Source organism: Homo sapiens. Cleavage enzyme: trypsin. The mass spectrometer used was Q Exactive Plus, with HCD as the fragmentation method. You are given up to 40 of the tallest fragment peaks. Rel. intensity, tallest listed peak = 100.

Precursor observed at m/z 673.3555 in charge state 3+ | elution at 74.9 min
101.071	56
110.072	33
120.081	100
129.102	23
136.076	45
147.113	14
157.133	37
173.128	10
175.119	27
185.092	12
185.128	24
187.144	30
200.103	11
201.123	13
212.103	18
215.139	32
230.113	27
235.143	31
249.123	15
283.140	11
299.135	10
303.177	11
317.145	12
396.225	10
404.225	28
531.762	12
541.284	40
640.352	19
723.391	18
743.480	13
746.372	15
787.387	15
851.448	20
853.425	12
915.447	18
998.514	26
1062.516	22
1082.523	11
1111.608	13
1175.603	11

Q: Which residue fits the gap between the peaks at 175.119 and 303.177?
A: A difference of 128.058 is observed; it matches glutamine (Q), residue mass 128.059.

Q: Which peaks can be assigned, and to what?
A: 120.081: immonium F | 101.071: immonium Q | 541.284: y4+ | 157.133: a2+ | 110.072: immonium H | 215.139: internal-TL | 187.144: internal-TL-CO | 404.225: y3+ | 230.113: internal-QT | 175.119: y1+ | 998.514: y8-CH4SO+ | 185.128: b2+ | 1062.516: y8+ | 851.448: y7-CH4SO+ | 640.352: y5+ | 212.103: internal-QT-H2O | 723.391: y6-CH4SO+ | 915.447: y7+ | 787.387: y6+ | 746.372: y12++ | 201.123: internal-LS | 317.145: internal-STQ | 531.762: y8++ | 200.103: internal-AQ | 1175.603: y9+ | 303.177: y2+ | 173.128: internal-LS-CO | 396.225: b4-H2O+ | 299.135: internal-STQ-H2O

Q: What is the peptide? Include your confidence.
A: LAQTLSTQLFQM[Oxidation]VHTQR (99%)

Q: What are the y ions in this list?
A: y1, y2, y3, y4, y5, y6, y7, y8, y9 and y12.

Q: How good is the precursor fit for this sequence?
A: Calc. m/z 673.3544, error +1.6 ppm.

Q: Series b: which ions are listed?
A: b2.